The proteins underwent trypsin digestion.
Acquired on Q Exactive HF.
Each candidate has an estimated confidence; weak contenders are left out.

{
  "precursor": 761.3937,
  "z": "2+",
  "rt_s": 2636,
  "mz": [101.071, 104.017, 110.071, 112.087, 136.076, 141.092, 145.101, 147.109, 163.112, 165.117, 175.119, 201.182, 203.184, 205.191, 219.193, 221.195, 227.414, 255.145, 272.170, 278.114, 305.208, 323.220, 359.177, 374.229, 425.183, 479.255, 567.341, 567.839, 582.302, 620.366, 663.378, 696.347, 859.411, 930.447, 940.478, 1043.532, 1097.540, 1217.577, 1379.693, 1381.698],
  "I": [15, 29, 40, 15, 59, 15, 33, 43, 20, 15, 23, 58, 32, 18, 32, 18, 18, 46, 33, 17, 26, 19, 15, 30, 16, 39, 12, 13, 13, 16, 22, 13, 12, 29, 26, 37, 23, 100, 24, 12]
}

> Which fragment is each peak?
  175.119 y_1 +R
  272.170 y_2 +P
  582.302 y_4 +FY
  696.347 y_5 +N
  859.411 y_6 +Y
  930.447 y_7 +A
  1043.532 y_8 +L
  479.255 b_1 +[iTRAQ8plex]-C[Propionamide]
  663.378 b_3 +LA
  940.478 b_5 +YN
  255.145 y_2-NH3
  425.183 YNF internal
  112.087 imm R-NH3
  136.076 imm Y

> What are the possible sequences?
  [iTRAQ8plex]-C[Propionamide]LAYNFYPR [highly likely, 90%]

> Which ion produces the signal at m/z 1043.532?
m/z 1043.532 is due to y_8, that is, the last 8 residues (LAYNFYPR), charge 1+.